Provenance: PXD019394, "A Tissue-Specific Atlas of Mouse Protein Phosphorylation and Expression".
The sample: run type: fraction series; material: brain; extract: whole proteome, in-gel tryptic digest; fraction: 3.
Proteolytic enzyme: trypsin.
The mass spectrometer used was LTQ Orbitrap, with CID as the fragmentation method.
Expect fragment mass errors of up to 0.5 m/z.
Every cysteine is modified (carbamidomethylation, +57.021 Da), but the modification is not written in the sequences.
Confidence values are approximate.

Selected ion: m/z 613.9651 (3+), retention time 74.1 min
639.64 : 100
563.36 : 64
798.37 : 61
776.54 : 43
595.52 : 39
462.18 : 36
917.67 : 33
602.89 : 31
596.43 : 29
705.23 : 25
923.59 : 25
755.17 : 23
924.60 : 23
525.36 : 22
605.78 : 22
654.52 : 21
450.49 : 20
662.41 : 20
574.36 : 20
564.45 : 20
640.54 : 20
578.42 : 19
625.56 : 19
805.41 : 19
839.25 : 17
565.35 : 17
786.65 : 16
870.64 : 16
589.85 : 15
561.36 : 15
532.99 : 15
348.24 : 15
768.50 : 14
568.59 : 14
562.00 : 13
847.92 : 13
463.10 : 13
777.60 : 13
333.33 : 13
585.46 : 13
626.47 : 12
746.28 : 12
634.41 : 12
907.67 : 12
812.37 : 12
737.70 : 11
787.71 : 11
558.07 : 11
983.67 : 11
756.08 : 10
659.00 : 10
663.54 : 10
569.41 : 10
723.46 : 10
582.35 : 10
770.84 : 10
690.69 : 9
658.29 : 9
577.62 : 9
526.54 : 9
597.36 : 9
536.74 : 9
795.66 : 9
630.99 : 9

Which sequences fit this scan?
1. VPQSICTMFNVMVDAK, 99%

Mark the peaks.
y3+ (333.33), y5+ (563.36), y6+ (662.41), y7+ (776.54), y8+ (923.59), y8++ (462.18), y10++ (578.42), y11++ (658.29), b5+ (525.36), b9++ (532.99), b10++ (589.85), b11++ (639.64), b7-H2O+ (768.50), b5+ isotope (526.54), y5+ isotope (564.45), y6+ isotope (663.54), y7+ isotope (777.60)

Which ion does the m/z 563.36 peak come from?
The peak at m/z 563.36 belongs to y5+, i.e. the last 5 residues (MVDAK), charge 1+.